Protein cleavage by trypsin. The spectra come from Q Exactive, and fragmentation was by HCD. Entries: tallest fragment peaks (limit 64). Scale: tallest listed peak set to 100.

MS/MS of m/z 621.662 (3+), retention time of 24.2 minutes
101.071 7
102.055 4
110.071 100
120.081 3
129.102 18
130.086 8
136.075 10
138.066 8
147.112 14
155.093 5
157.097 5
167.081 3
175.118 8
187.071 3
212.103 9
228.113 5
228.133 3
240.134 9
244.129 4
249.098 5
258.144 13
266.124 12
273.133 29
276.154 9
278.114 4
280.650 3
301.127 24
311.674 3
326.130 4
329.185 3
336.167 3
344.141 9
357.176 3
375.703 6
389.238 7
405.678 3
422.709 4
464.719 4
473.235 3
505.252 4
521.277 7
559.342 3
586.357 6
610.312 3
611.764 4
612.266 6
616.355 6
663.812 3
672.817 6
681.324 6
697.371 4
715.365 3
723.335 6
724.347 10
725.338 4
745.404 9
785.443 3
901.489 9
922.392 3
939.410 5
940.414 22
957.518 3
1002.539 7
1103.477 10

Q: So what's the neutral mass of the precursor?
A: Applying (m/z − 1.00728) × 3 yields 1861.964 Da.

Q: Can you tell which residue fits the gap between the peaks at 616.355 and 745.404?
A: The gap comes to 129.049. The residue that fits is glutamate (E), residue mass 129.043.

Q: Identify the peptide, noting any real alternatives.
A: HQKPNQQTGVEGGIIEK
Estimated probability: 99%
Close rivals: none

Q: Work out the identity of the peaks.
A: 147.112: y1+, 276.154: y2+, 389.238: y3+, 559.342: y5+, 616.355: y6+, 745.404: y7+, 901.489: y9+, 1002.539: y10+, 266.124: b2+, 681.324: b13++, 129.102: y1-H2O+, 130.086: y1-NH3+, 258.144: y2-H2O+, 249.098: b2-NH3+, 715.365: b6-H2O+, 422.709: b7-NH3++, 473.235: b8-NH3++, 672.817: b13-NH3++, 157.097: int. GV, 187.071: int. EG, 212.103: int. PN, 228.133: int. GGI, 357.176: int. EGGI, 101.071: Q immonium, 102.055: E immonium, 110.071: H immonium

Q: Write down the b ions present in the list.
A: b2 and b13.

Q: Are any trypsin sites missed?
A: No missed cleavages.